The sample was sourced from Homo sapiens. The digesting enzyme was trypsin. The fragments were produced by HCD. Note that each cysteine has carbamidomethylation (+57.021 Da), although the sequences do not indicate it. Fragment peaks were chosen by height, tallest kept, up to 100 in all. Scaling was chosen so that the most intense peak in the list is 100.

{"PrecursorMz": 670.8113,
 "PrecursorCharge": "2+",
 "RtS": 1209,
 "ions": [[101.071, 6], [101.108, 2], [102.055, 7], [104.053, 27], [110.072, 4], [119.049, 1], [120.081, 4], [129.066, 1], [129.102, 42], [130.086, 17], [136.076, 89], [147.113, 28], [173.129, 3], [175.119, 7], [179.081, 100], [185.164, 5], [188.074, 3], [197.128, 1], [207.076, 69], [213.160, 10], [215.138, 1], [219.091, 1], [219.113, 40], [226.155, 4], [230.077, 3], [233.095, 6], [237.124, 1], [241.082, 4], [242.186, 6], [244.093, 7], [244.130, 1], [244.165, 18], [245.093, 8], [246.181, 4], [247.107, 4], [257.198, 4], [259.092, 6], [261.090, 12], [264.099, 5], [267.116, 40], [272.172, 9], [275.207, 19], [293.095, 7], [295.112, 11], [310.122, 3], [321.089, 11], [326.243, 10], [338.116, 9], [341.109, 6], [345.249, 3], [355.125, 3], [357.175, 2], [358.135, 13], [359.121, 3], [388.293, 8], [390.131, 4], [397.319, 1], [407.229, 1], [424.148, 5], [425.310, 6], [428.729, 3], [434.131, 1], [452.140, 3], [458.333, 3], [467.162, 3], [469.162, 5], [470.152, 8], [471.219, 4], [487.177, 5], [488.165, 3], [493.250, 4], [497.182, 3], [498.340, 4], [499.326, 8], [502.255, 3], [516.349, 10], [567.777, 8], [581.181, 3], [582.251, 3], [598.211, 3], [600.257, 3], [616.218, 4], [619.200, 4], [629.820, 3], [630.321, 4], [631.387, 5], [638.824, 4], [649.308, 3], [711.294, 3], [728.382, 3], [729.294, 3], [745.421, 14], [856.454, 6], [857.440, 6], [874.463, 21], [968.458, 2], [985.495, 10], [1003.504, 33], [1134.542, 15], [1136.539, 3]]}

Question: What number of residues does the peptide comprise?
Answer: 10 residues in total.

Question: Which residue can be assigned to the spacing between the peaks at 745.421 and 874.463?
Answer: The spacing of 129.042 matches glutamate (E), whose residue mass is 129.043.

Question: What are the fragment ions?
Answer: 101.071 Q immonium; 101.108 K immonium; 102.055 E immonium; 104.053 M immonium; 129.102 y(1)-H2O; 130.086 y(1)-NH3; 136.076 Y immonium; 147.113 y(1); 179.081 a(1); 207.076 b(1); 230.077 internal ND; 233.095 internal ME-CO; 241.082 internal EE-H2O; 242.186 internal LK; 244.093 internal EN; 257.198 y(2)-H2O; 259.092 internal EE; 261.090 internal ME; 275.207 y(2); 310.122 a(2); 338.116 b(2); 341.109 internal END-H2O; 357.175 internal DQL; 358.135 internal NDQ; 359.121 internal END; 388.293 y(3); 390.131 internal MEE; 428.729 y(7)-H2O^2+; 467.162 b(3); 471.219 internal NDQL; 487.177 internal ENDQ; 488.165 internal EEND; 493.250 y(8)-H2O^2+; 498.340 y(4)-H2O; 499.326 y(4)-NH3; 502.255 y(8)^2+; 516.349 y(4); 567.777 y(9)^2+; 745.421 y(6); 856.454 y(7)-H2O; 857.440 y(7)-NH3; 874.463 y(7); 985.495 y(8)-H2O; 1003.504 y(8); 1134.542 y(9)

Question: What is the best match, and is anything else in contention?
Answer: [Carbamyl]-YMEENDQLKK, almost certain, 99%